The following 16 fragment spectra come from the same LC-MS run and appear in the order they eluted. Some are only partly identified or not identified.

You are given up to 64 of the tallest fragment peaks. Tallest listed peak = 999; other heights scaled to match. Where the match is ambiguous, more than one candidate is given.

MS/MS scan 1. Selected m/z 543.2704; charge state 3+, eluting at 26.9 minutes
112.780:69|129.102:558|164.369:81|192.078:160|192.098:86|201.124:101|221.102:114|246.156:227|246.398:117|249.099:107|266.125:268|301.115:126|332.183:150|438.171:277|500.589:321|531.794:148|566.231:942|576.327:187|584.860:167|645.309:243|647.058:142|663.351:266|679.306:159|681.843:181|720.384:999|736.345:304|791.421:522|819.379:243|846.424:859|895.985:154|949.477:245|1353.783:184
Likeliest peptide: (cam)-AHGQDLGTAGSC(cam)LRK
Estimated probability: 50%
Next best: AH(cam)GQDLGTAGSC(cam)LRK, probability 20%
Labelled peaks, assuming the first: 576.327 y4, 663.351 y5, 332.183 y5^2, 720.384 y6, 791.421 y7, 949.477 y9, 531.794 y10^2, 681.843 y13^2, 266.125 b2, 566.231 b5, 679.306 b6, 736.345 b7, 129.102 y1-H2O, 819.379 b8-H2O, 301.115 int. GQD, 438.171 int. HGQD

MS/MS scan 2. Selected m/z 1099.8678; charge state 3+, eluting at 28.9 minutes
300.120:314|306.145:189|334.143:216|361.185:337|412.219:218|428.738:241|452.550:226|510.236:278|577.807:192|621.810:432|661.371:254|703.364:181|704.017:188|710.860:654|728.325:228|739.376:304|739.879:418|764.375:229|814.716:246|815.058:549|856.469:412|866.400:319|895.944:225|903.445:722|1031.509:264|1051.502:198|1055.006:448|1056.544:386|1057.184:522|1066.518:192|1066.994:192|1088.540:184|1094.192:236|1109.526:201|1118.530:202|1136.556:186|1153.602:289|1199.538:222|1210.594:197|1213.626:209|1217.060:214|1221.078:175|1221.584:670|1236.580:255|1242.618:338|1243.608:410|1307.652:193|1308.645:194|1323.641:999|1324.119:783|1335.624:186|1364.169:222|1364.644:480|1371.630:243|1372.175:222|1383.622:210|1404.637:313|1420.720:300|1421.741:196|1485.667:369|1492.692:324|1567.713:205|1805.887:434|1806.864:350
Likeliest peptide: GAP(ox)GEKGEGGPP(ox)GIAGQP(ox)GGTGPP(ox)GPP(ox)GP(ox)QGVKGER
Estimated probability: 30%
Labelled peaks: 361.185 y3, 1056.544 y10, 1153.602 y11, 1210.594 y12, 1323.641 y13, 1420.720 y14, 710.860 y14^2, 739.376 y15^2, 1805.887 y19, 903.445 y19^2, 1031.509 y22^2, 1221.584 y26^2, 1371.630 y30^2, 1236.580 b14, 1364.644 b16, 1492.692 b17, 1136.556 y11-NH3, 1094.192 p-NH3^3, 300.120 int. P(ox)GE, 412.219 int. P(ox)GIAG, 739.879 y15^2+i

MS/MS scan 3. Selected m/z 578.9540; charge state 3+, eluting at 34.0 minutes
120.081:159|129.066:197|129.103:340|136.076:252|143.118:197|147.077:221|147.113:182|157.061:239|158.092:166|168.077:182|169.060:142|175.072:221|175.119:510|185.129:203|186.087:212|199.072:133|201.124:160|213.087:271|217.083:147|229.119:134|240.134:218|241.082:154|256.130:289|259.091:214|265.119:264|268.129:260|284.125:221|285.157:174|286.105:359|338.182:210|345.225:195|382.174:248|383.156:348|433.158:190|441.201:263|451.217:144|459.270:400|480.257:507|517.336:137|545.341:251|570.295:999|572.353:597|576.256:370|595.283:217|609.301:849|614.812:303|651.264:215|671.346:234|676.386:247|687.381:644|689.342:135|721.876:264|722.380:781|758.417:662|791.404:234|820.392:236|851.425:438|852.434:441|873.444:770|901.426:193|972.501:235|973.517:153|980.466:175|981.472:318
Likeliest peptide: EYTLTH(cam)LPQGAEYR
Estimated probability: 35%
Labelled peaks: 175.119 y1, 338.182 y2, 595.283 y5, 820.392 y7, 614.812 y10^2, 671.346 y11^2, 721.876 y12^2, 158.092 y1-NH3, 265.119 a2, 136.076 Y immonium

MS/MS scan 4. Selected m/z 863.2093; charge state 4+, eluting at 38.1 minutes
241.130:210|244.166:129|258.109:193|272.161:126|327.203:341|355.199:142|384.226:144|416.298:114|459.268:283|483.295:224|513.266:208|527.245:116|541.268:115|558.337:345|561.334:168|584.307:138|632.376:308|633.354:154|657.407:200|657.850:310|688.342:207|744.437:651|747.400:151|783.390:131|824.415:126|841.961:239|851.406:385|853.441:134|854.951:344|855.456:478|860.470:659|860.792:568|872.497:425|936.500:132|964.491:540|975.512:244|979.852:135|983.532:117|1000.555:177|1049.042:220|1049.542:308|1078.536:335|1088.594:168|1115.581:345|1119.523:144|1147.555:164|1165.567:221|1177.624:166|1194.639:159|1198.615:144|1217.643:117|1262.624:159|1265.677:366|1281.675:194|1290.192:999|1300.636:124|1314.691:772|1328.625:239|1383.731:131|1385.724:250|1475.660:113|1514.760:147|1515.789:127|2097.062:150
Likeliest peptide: (cam)-VGLGEATSVPGTVKPEDKLEAPELDLDSELRK
Estimated probability: 75%
Labelled peaks: 416.298 y3, 632.376 y5, 747.400 y6, 975.512 y8, 1088.594 y9, 1217.643 y10, 1314.691 y11, 657.850 y11^2, 1385.724 y12, 1514.760 y13, 2097.062 y18, 1049.042 y18^2, 1290.192 y23^2, 979.852 y27^3, 327.203 b3, 384.226 b4, 513.266 b5, 584.307 b6, 1281.675 y23-NH3^2, 853.441 b9-H2O, 258.109 int. GEA, 355.199 int. KPE, 483.295 int. PGTVK, 1049.542 y18^2+i

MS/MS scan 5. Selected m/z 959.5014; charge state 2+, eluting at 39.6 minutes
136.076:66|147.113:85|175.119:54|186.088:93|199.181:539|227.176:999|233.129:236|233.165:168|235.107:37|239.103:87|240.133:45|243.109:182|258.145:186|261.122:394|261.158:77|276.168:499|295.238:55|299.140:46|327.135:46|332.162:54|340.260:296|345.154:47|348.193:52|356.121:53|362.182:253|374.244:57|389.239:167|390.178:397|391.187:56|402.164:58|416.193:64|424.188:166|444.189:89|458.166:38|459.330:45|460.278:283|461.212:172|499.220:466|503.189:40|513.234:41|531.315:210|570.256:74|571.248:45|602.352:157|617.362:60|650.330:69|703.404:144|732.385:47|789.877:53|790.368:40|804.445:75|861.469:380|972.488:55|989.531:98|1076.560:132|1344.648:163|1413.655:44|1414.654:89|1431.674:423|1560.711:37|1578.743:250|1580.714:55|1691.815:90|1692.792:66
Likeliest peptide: LLLFSD(-h2o)GNSQGTTAAAIEK
Estimated probability: 85%
Monoisotopic mass: 1916.9844 Da; Precursor error: +2.0 ppm; Residues the ladder does not order: D6-N8, I17-E18
Labelled peaks: 147.113 y1, 389.239 y3, 460.278 y4, 531.315 y5, 602.352 y6, 703.404 y7, 804.445 y8, 861.469 y9, 989.531 y10, 1076.560 y11, 1344.648 y14, 1431.674 y15, 1578.743 y16, 789.877 y16^2, 1691.815 y17, 227.176 b2, 340.260 b3, 258.145 y2-H2O, 1413.655 y15-H2O, 1414.654 y15-NH3, 199.181 a2, 186.088 int. QG, 233.165 int. LF-CO, 235.107 int. FS, 261.158 int. LF, 348.193 int. LFS, 356.121 int. SD(-h2o)GN, 374.244 int. LLF

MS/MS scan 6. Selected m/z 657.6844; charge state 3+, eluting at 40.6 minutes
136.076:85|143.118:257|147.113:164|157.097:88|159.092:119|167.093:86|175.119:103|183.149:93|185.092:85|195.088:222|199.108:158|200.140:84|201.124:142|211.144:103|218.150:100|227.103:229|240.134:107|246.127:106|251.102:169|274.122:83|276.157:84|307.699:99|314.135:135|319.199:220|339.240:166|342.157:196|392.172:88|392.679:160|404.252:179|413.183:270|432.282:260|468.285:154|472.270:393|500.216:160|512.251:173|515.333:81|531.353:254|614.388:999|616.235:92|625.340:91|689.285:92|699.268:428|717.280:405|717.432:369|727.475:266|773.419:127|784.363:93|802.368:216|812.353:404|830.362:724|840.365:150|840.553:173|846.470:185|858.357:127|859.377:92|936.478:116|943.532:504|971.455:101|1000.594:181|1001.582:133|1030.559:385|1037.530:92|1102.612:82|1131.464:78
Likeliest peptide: C(pyrocam)IKDEATGLC(cam)LLPLKEK
Estimated probability: 70%
Labelled peaks: 147.113 y1, 276.157 y2, 404.252 y3, 614.388 y5, 307.699 y5^2, 727.475 y6, 840.553 y7, 1000.594 y8, 500.216 b4, 858.357 b8, 971.455 b9, 1131.464 b10, 392.172 b7-H2O^2, 840.365 b8-H2O, 339.240 int. PLK, 468.285 int. PLKE

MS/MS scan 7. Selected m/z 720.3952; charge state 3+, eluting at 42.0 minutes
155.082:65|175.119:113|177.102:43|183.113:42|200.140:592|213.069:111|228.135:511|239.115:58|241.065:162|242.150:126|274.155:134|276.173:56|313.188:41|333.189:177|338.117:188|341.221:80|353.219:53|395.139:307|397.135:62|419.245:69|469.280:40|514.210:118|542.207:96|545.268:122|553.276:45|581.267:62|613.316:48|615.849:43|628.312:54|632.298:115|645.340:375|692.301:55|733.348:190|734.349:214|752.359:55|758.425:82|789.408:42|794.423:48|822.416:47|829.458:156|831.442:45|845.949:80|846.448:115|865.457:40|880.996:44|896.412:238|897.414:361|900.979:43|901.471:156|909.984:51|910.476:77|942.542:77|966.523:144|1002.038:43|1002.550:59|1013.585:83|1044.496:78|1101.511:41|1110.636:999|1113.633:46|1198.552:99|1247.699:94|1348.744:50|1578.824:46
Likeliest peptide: (cam)-VAIQLNDTHPALAIPELMR
Estimated probability: 85%
Monoisotopic mass: 2158.1569 Da; Precursor error: +3.2 ppm; Residues the ladder does not order: N6-D7, P15-E16, L17-M18
Labelled peaks: 175.119 y1, 419.245 y3, 645.340 y5, 758.425 y6, 829.458 y7, 942.542 y8, 1013.585 y9, 1110.636 y10, 1247.699 y11, 1348.744 y12, 789.408 y14^2, 845.949 y15^2, 909.984 y16^2, 966.523 y17^2, 1002.038 y18^2, 228.135 b2, 341.221 b3, 469.280 b4, 628.312 y5-NH3, 900.979 y16-H2O^2, 901.471 y16-NH3^2, 200.140 a2, 239.115 int. TH, 242.150 int. IQ, 313.188 int. AIQ, 353.219 int. PALA, 846.448 y15^2+i

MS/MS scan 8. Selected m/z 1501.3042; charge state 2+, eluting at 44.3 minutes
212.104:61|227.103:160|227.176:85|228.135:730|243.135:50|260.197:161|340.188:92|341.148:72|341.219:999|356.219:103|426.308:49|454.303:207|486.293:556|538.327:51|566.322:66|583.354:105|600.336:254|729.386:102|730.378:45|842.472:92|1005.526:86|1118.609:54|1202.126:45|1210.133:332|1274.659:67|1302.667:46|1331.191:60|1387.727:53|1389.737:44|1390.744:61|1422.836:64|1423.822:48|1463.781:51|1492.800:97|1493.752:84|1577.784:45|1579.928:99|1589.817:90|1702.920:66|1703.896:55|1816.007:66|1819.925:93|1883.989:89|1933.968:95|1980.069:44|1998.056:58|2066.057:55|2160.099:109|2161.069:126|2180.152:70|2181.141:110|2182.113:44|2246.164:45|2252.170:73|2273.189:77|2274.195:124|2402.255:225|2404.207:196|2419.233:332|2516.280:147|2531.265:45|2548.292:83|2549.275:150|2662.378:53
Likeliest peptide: (cam)-GLLIEPAANSYLLAERDIYLENPEIK
Estimated probability: 75%
Labelled peaks: 260.197 y2, 486.293 y4, 600.336 y5, 729.386 y6, 842.472 y7, 1005.526 y8, 1118.609 y9, 1389.737 y11, 1589.817 y13, 1702.920 y14, 1816.007 y15, 2066.057 y17, 2180.152 y18, 2419.233 y21, 1210.133 y21^2, 2548.292 y22, 1274.659 y22^2, 1331.191 y23^2, 1387.727 y24^2, 228.135 b2, 341.219 b3, 454.303 b4, 583.354 b5, 1883.989 b17, 2160.099 b19, 2273.189 b20, 2402.255 b21, 2516.280 b22, 2531.265 y22-NH3, 1980.069 b18-NH3, 426.308 a4, 1492.800 p-NH3^2, 212.104 int. NP, 227.103 int. EP, 227.176 int. LL, 243.135 int. IE, 340.188 int. IEP, 341.148 int. ENP, 356.219 int. LIE, 1390.744 y11+i, 2181.141 y18+i, 2274.195 b20+i, 2549.275 y22+i

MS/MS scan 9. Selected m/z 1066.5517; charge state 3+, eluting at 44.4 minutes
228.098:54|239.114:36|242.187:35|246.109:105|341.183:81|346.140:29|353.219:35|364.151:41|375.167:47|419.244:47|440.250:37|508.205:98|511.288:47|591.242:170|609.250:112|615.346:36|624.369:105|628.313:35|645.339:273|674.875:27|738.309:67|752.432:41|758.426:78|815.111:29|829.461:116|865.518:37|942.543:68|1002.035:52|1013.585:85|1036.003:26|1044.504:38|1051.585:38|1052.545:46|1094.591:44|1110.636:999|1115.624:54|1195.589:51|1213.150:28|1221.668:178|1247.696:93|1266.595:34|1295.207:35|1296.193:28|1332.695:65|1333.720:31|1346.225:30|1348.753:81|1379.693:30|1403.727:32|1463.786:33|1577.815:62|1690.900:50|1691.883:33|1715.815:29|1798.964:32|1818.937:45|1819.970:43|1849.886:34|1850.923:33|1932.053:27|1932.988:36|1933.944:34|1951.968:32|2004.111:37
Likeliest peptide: (cam)-TSFDTFPDKVAIQLNDTHPALAIPELMR
Estimated probability: 75%
Labelled peaks: 419.244 y3, 645.339 y5, 758.426 y6, 829.461 y7, 942.543 y8, 1013.585 y9, 1110.636 y10, 1247.696 y11, 1348.753 y12, 674.875 y12^2, 1463.786 y13, 1577.815 y14, 1690.900 y15, 1818.937 y16, 1932.053 y17, 1002.035 y18^2, 1051.585 y19^2, 1115.624 y20^2, 1221.668 y22^2, 1295.207 y23^2, 246.109 b2, 508.205 b4, 609.250 b5, 1266.595 b11, 1379.693 b12, 1849.886 b16, 1044.504 b18^2, 628.313 y5-NH3, 615.346 y11-H2O^2, 1213.150 y22-NH3^2, 228.098 b2-H2O, 375.167 b3-H2O, 591.242 b5-H2O, 738.309 b6-H2O, 1933.944 b17-NH3, 1036.003 b18-NH3^2, 239.114 int. TH, 341.183 int. PDK, 346.140 int. FDT-H2O, 353.219 int. PALA, 364.151 int. FDT, 440.250 int. PDKV, 511.288 int. PDKVA, 624.369 int. PDKVAI

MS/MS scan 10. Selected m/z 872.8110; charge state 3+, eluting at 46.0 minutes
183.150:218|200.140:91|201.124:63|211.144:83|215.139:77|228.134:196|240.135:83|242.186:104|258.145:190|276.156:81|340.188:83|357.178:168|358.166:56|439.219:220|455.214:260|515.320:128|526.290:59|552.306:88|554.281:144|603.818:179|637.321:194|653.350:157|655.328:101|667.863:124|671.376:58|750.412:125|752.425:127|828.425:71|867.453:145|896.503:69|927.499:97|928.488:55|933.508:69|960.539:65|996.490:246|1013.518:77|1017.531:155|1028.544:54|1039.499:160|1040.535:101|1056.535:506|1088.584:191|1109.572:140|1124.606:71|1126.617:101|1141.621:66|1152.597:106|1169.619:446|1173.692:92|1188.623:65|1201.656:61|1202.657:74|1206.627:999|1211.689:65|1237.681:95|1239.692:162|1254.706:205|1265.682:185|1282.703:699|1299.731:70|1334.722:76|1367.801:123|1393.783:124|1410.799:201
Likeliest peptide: no confident match

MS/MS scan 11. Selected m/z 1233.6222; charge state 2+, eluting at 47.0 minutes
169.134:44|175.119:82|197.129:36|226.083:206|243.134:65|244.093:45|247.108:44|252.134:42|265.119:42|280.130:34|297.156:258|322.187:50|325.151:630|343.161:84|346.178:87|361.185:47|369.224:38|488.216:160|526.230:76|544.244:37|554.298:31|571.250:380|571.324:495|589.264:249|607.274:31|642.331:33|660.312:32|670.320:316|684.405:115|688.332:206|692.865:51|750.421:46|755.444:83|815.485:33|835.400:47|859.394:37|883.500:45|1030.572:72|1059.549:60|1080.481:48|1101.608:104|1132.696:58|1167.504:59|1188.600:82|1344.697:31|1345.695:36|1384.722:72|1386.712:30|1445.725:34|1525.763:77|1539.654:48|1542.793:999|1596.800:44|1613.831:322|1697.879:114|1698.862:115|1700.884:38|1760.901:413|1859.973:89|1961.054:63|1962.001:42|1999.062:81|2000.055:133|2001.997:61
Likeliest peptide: (cam)-EGVYTVFAPTNEAFQALPLGER
Estimated probability: 30%
Next best: E(cam)GVYTVFAPTNEAFQALPLGER, probability 25%
Labelled peaks, assuming the first: 175.119 y1, 361.185 y3, 571.324 y5, 684.405 y6, 755.444 y7, 883.500 y8, 1030.572 y9, 1101.608 y10, 1344.697 y12, 1542.793 y14, 1613.831 y15, 1760.901 y16, 1859.973 y17, 244.093 b2, 343.161 b3, 607.274 b5, 554.298 y5-NH3, 1525.763 y14-NH3, 1596.800 y15-NH3, 226.083 b2-H2O, 325.151 b3-H2O, 488.216 b4-H2O, 589.264 b5-H2O, 688.332 b6-H2O, 835.400 b7-H2O, 247.108 int. YT-H2O, 265.119 int. YT, 1345.695 y12+i

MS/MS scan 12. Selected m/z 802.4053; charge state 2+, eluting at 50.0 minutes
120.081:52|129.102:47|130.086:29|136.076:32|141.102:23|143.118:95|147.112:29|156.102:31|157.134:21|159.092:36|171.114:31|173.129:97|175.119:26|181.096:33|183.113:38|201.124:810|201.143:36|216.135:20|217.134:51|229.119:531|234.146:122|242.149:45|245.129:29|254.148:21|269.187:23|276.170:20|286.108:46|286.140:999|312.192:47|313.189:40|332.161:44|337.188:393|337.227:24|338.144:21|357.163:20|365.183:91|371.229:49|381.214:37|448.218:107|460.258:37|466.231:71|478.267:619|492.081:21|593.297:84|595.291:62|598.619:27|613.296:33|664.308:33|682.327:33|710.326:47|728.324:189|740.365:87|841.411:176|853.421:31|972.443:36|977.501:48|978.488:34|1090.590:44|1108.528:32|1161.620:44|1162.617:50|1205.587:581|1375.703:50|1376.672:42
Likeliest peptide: DIGLPN(-nh3)GLTFDPFSK
Estimated probability: 70%
Labelled peaks: 147.112 y1, 234.146 y2, 381.214 y3, 478.267 y4, 740.365 y6, 841.411 y7, 1108.528 y10, 1205.587 y11, 1375.703 y13, 229.119 b2, 286.140 b3, 593.297 b6, 129.102 y1-H2O, 130.086 y1-NH3, 216.135 y2-H2O, 460.258 y4-H2O, 201.124 a2, 143.118 int. IG-CO, 171.114 int. IG, 217.134 int. PF-CO, 245.129 int. PF, 332.161 int. PFS, 365.183 int. GLPN(-nh3), 466.231 int. PN(-nh3)GLT, 613.296 int. PN(-nh3)GLTF, 120.081 F immonium

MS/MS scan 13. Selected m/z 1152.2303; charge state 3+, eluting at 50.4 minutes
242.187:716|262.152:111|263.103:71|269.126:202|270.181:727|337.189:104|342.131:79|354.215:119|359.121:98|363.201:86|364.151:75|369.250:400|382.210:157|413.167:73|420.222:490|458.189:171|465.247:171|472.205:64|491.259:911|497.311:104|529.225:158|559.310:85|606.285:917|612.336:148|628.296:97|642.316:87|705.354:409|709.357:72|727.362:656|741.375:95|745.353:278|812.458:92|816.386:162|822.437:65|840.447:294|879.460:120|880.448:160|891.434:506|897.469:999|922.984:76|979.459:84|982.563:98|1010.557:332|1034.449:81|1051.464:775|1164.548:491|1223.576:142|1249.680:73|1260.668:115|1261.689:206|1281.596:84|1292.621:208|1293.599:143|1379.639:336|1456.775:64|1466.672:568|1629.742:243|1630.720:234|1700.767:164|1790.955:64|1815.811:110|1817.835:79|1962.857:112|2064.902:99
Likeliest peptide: (cam)-VLVQDDLGLPNGLTFDAYSSQLC(cam)WVDAGTSR
Estimated probability: 75%
Labelled peaks: 262.152 y2, 363.201 y3, 420.222 y4, 491.259 y5, 606.285 y6, 705.354 y7, 891.434 y8, 1051.464 y9, 1164.548 y10, 1379.639 y12, 1466.672 y13, 1629.742 y14, 1700.767 y15, 1815.811 y16, 1962.857 y17, 270.181 b2, 369.250 b3, 497.311 b4, 612.336 b5, 727.362 b6, 840.447 b7, 897.469 b8, 1010.557 b9, 709.357 b6-H2O, 822.437 b7-H2O, 879.460 b8-H2O, 880.448 b8-NH3, 1260.668 b12-H2O, 242.187 a2, 812.458 a7, 982.563 a9, 263.103 int. FD, 269.126 int. PNG, 359.121 int. QDD, 364.151 int. TFD, 382.210 int. GLPN, 458.189 int. VQDD, 472.205 int. QDDL

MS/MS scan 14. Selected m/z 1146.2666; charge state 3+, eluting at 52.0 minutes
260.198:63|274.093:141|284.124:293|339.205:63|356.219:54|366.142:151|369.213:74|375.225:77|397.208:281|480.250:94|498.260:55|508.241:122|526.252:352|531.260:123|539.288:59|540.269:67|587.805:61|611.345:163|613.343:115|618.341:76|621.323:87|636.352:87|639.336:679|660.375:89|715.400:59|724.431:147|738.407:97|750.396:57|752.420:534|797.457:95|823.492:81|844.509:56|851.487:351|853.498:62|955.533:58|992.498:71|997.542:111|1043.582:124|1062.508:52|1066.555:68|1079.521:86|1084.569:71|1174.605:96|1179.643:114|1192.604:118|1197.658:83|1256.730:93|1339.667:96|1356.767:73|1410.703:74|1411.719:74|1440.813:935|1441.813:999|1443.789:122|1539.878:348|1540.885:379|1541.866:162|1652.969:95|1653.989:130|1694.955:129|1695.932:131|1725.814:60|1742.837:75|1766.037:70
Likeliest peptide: (cam)-HLQTVNQNSIFAC(cam)ATPLQEALAQALWVDIK
Estimated probability: 30%
Next best: H(cam)LQTVNQNSIFAC(cam)ATPLQEALAQALWVDIK, probability 5%
Labelled peaks, assuming the first: 260.198 y2, 375.225 y3, 660.375 y5, 844.509 y7, 1043.582 y9, 1356.767 y12, 1694.955 y15, 1179.643 y21^2, 636.352 b5, 750.396 b6, 992.498 b8, 1079.521 b9, 540.269 b9^2, 1192.604 b10, 1339.667 b11, 1410.703 b12, 1742.837 b15, 955.533 y8-NH3, 618.341 b5-H2O, 1062.508 b9-NH3, 531.260 b9-H2O^2, 1174.605 b10-H2O, 587.805 b10-H2O^2, 1725.814 b15-NH3

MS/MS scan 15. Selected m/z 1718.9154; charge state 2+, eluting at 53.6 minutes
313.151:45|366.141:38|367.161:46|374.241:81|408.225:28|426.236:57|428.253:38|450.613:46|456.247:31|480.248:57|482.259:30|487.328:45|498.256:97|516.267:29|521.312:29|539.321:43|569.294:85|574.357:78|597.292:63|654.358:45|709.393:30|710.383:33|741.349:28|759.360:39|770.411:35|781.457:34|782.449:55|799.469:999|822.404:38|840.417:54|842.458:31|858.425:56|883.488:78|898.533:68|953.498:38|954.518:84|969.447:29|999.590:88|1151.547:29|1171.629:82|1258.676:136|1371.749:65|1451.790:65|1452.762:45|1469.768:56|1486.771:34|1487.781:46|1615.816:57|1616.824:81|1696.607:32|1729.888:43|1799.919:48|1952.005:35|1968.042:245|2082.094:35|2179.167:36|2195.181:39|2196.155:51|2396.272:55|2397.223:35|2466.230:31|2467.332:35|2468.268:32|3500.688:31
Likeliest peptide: EATTLAN(deam)GVLASLNLPAAIEDISGDTVPQSILNK
Estimated probability: 98%
Monoisotopic mass: 3435.7985 Da; Precursor error: +5.2 ppm; Residues the ladder does not order: E1-L5, A6-G8, L10-L13, N14-L15, P16-A17, A18-I19, G24-D25, P28-Q29, L32-K34
Labelled peaks: 374.241 y3, 487.328 y4, 574.357 y5, 799.469 y7, 898.533 y8, 999.590 y9, 1171.629 y11, 1258.676 y12, 1371.749 y13, 1486.771 y14, 1615.816 y15, 1799.919 y17, 1968.042 y19, 2195.181 y21, 516.267 b5, 759.360 b8, 858.425 b9, 1469.768 b15, 2179.167 b22, 781.457 y7-H2O, 782.449 y7-NH3, 498.256 b5-H2O, 569.294 b6-H2O, 741.349 b8-H2O, 840.417 b9-H2O, 953.498 b10-H2O, 1451.790 b15-H2O, 1452.762 b15-NH3, 313.151 int. PQS, 426.236 int. TVPQ, 428.253 int. SLNL, 482.259 int. PAAIE, 539.321 int. PQSIL, 597.292 int. PAAIED, 1487.781 y14+i, 1616.824 y15+i

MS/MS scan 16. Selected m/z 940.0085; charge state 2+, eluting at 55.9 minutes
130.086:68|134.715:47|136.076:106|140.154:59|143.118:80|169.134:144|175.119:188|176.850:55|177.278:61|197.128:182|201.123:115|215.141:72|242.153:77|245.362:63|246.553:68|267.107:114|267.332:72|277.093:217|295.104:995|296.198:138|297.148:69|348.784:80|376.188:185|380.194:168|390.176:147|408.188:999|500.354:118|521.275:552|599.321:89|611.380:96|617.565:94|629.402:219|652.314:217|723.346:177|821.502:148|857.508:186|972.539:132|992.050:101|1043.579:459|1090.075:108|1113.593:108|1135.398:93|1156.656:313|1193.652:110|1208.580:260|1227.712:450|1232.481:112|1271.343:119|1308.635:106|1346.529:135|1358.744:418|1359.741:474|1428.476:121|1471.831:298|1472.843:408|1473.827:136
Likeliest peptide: (fo)-EHLLMALADLDELLVR
Estimated probability: 85%
Monoisotopic mass: 1877.9921 Da; Precursor error: +5.5 ppm; Residues the ladder does not order: E1-H2, L10-D11, L13-V15
Labelled peaks: 175.119 y1, 500.354 y4, 629.402 y5, 857.508 y7, 972.539 y8, 1043.579 y9, 1156.656 y10, 1227.712 y11, 1358.744 y12, 1471.831 y13, 295.104 b2, 408.188 b3, 521.275 b4, 652.314 b5, 723.346 b6, 611.380 y5-H2O, 277.093 b2-H2O, 390.176 b3-H2O, 267.107 a2, 380.194 a3, 1359.741 y12+i, 1472.843 y13+i

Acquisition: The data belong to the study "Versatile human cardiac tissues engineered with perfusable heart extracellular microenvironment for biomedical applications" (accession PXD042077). Sampled organism(s): Sus scrofa domesticus. The sample: material: decellularized heart extracellular matrix hydrogel. Protein digestion was performed with trypsin. Which instrument and fragmentation? Q Exactive HF and HCD.